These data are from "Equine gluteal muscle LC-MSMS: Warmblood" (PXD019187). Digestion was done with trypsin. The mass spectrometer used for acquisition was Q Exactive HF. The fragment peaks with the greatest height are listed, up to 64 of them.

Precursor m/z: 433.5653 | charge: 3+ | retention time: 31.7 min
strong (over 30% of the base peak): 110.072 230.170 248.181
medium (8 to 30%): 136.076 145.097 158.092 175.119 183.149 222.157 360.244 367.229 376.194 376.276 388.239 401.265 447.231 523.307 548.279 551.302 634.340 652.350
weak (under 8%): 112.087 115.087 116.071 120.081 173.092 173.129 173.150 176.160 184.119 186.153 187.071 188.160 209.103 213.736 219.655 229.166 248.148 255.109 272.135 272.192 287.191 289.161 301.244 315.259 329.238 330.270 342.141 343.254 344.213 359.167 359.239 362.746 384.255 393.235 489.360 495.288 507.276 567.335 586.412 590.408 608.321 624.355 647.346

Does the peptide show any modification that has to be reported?
Yes - a TMT 6/10/11-plex tag on the N-terminus.

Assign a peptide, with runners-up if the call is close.
(+229.16)-GTYTVTASNR
Posterior probability: 0.99

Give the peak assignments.
112.087	Imm-R-NH3
136.076	Imm-Y
158.092	y1-NH3
175.119	y1
230.170	intact tag
272.135	y2-NH3
287.191	b1
289.161	y2
359.167	y3-NH3
360.244	a2
376.194	y3
388.239	b2
447.231	y4
523.307	a3
548.279	y5
551.302	b3
624.355	a4
634.340	b4-H2O
647.346	y6
652.350	b4

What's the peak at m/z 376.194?
m/z 376.194 is due to y3, that is, the last 3 residues (SNR), charge 1+.

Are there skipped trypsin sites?
No site was missed.